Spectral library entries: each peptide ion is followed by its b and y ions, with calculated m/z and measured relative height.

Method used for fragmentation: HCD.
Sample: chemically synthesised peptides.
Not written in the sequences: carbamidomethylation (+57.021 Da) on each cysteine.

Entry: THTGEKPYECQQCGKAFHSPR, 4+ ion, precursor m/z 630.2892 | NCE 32
m=175.1190 h=5 <y1>
m=239.1139 h=70 <b2>
m=248.6350 h=3 <y4 2+>
m=272.1717 h=5 <y2>
m=340.1616 h=12 <b3>
m=357.6877 h=5 <y6 2+>
m=359.2037 h=9 <y3>
m=376.1903 h=3 <b7 2+>
m=421.7352 h=2 <y7 2+>
m=450.2459 h=3 <y8 2+>
m=457.7220 h=3 <b8 2+>
m=496.2627 h=13 <y4>
m=522.2433 h=2 <b9 2+>
m=526.2256 h=3 <b5>
m=530.2613 h=4 <y9 2+>
m=594.2905 h=3 <y10 2+>
m=602.2586 h=3 <b10 2+>
m=602.2629 h=3 <b15 3+>
m=622.2787 h=24 <y15 3+>
m=643.3311 h=14 <y5>
m=654.3206 h=5 <b6>
m=658.3198 h=4 <y11 2+>
m=664.9771 h=11 <y16 3+>
m=666.2879 h=3 <b11 2+>
m=714.3682 h=16 <y6>
m=726.9984 h=20 <y18 3+>
m=730.3171 h=8 <b12 2+>
m=738.3351 h=19 <y12 2+>
m=760.6810 h=100 <y19 3+>
m=802.8564 h=12 <y13 2+>
m=806.3673 h=3 <y20 3+>
m=838.8432 h=3 <b14 2+>
m=842.4631 h=2 <y7>
m=884.3881 h=11 <y14 2+>
m=899.4846 h=4 <y8>
m=932.9145 h=39 <y15 2+>
m=1059.5153 h=3 <y9>

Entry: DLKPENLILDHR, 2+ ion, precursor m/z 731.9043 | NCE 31
m=175.1190 h=10 <y1>
m=229.1183 h=2 <b2>
m=312.1779 h=64 <y2>
m=357.2133 h=1 <b3>
m=427.2048 h=3 <y3>
m=540.2889 h=5 <y4>
m=553.8013 h=13 <y9 2+>
m=583.3086 h=1 <b5>
m=617.8488 h=13 <y10 2+>
m=653.3729 h=7 <y5>
m=674.3908 h=5 <y11 2+>
m=766.4570 h=4 <y6>
m=810.4356 h=2 <b7>
m=880.4999 h=7 <y7>
m=923.5197 h=5 <b8>
m=1009.5425 h=4 <y8>
m=1036.6038 h=1 <b9>
m=1106.5953 h=100 <y9>
m=1151.6306 h=6 <b10>
m=1234.6902 h=2 <y10>

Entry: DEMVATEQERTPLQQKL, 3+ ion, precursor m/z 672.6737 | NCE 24
m=132.1019 h=10 <y1>
m=245.0768 h=64 <b2>
m=260.1969 h=8 <y2>
m=376.1173 h=35 <b3>
m=475.1857 h=8 <b4>
m=620.8541 h=5 <y10 2+>
m=735.8992 h=26 <y12 2+>
m=771.4177 h=100 <y13 2+>
m=820.9520 h=61 <y14 2+>
m=886.4722 h=55 <y15 2+>